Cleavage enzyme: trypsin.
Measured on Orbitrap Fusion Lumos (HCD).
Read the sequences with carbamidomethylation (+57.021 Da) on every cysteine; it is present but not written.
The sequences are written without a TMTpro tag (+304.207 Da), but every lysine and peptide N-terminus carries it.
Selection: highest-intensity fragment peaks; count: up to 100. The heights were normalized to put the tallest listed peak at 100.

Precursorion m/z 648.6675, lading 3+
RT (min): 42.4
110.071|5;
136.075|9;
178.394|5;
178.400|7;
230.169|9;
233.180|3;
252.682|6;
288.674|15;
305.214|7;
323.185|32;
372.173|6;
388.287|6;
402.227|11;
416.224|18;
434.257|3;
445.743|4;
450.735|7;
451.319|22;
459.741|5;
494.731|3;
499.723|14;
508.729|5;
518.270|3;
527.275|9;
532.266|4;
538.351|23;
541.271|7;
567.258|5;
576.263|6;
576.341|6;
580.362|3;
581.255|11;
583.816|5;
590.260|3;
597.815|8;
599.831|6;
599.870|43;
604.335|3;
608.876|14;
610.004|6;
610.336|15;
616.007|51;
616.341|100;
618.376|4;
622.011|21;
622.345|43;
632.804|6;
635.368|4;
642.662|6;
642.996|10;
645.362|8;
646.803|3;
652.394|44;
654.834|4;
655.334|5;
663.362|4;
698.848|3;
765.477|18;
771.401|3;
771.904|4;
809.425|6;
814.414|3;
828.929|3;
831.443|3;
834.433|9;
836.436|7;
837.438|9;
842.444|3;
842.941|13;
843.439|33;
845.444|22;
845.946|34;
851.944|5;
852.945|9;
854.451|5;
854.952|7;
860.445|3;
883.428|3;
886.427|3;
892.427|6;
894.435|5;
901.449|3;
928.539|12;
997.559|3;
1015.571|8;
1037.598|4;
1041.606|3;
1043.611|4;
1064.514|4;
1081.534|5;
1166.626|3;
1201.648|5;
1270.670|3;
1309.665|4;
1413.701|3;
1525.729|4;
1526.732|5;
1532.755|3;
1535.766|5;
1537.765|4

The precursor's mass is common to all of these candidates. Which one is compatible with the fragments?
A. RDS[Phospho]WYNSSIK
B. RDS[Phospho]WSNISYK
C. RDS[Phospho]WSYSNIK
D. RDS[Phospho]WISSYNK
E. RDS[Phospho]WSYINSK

Candidate E, RDS[Phospho]WSYINSK. Per candidate, the matched b and y ions number 6 for A, 8 for B, 10 for C, 6 for D and 13 for E.

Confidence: near certain
Peak annotations: Y immonium at 136.075, b2(2+) at 288.674, intact tag at 305.214, b3-H3PO4(2+) at 323.185, b3(2+) at 372.173, b4-H3PO4(2+) at 416.224, y1 at 451.319, b5-H3PO4(2+) at 459.741, b5-H2O(2+) at 499.723, b5(2+) at 508.729, y2 at 538.351, b6-H3PO4(2+) at 541.271, b2 at 576.341, b6-H2O(2+) at 581.255, b6(2+) at 590.260, b7-H3PO4(2+) at 597.815, precursor-H3PO4(3+) at 616.007, precursor-H3PO4(3+) iso1 at 616.341, y3-NH3 at 635.368, precursor-H2O(3+) at 642.662, precursor-NH3(3+) at 642.996, b3-H3PO4 at 645.362, b7(2+) at 646.803, y3 at 652.394, b8-H3PO4(2+) at 654.834, b8-H3PO4(2+) iso1 at 655.334, y4 at 765.477, b4-H3PO4 at 831.443, y5 at 928.539, y6-H2O at 997.559, y6 at 1015.571, b6-H3PO4 at 1081.534, y7 at 1201.648, y8-H3PO4 at 1270.670